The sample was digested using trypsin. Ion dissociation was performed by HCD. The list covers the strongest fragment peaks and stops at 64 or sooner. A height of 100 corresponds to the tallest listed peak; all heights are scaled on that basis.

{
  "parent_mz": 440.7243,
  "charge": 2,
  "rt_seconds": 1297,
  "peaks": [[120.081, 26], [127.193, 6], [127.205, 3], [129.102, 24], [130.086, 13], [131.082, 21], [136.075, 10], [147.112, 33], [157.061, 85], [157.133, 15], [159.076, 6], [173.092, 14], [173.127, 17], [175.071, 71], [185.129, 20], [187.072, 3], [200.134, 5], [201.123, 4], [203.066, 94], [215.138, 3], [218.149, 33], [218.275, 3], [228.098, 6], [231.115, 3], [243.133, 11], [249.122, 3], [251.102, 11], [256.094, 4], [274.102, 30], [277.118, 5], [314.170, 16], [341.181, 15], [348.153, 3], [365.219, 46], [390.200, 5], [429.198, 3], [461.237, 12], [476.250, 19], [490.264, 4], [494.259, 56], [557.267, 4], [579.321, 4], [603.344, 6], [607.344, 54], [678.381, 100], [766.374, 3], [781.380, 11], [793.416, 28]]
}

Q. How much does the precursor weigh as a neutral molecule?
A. Neutral mass = 2 × (m/z − 1.00728) = 879.434 Da.

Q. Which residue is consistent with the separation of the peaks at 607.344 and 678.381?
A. The gap is 71.037, which matches alanine (A), residue mass 71.037.

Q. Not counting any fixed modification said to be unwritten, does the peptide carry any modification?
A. No, there is none to report.

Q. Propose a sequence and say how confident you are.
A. SDALEFAK (99%)

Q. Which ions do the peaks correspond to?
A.
y1 +K 147.112
y2 +A 218.149
y3 +F 365.219
y4 +E 494.259
y5 +L 607.344
y6 +A 678.381
b2 +SD 203.066
b3 +A 274.102
y1-H2O 129.102
y1-NH3 130.086
y2-NH3 201.123
y4-H2O 476.250
b3-H2O 256.094
a2 175.071
internal-AL-CO 157.133
internal-DA-CO 159.076
internal-AL 185.129
internal-DA 187.072
internal-LE-CO 215.138
internal-LE 243.133
internal-EF-CO 249.122
internal-EF 277.118
internal-ALE 314.170
internal-EFA 348.153
internal-LEF 390.200
internal-DALE 429.198
internal-ALEF 461.237
Imm-F 120.081

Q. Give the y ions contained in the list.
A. y1, y2, y3, y4, y5 and y6.

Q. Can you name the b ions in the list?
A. b2 and b3.